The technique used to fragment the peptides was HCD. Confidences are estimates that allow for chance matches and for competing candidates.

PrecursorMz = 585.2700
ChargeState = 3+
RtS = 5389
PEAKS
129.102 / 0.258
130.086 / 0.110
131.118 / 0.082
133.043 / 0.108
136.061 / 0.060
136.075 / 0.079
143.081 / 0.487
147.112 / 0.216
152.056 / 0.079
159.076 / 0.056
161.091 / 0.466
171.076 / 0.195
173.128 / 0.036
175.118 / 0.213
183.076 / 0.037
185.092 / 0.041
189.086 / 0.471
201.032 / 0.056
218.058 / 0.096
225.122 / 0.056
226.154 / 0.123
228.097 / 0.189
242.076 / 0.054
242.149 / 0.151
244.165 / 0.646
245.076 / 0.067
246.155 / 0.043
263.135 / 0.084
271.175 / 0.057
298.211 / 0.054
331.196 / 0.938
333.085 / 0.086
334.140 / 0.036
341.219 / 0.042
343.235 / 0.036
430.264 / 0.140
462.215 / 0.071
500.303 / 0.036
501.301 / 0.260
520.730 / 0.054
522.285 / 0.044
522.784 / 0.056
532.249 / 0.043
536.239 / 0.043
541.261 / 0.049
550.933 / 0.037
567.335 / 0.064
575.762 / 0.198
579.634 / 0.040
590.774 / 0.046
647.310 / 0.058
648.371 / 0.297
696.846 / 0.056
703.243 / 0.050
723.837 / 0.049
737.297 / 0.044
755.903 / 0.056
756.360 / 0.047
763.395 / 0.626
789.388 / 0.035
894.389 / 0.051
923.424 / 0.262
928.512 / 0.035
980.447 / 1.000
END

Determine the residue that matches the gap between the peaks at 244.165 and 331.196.
Gap of 87.031 observed, consistent with residue mass 87.032 for serine (S).

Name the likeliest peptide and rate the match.
1. DDVQKSTGC[Carbamidomethyl]DFAVSPK 99%

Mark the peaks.
147.11 y1, 244.17 y2, 331.20 y3, 430.26 y4, 501.30 y5, 648.37 y6, 763.40 y7, 923.42 y8, 462.22 y8++, 980.45 y9, 129.10 y1-H2O, 130.09 y1-NH3, 226.15 y2-H2O, 242.15 y5-H2O++, 532.25 y10-H2O++, 575.76 y11-H2O++, 159.08 internal-TG, 161.09 internal-ST-CO, 171.08 internal-ST-H2O, 185.09 internal-SP, 189.09 internal-ST, 218.06 internal-GC[Carbamidomethyl], 333.09 internal-GC[Carbamidomethyl]D, 334.14 internal-DFA, 133.04 immonium C(cam)

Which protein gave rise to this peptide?
Succinyl-CoA:3-ketoacid coenzyme A transferase 1, mitochondrial (OXCT1, P55809), residues 496 to 511.

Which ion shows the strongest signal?
The peak at m/z 980.447 belongs to y9, i.e. the last 9 residues (GCDFAVSPK), charge 1+.

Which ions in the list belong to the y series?
y1, y2, y3, y4, y5, y6, y7, y8 and y9.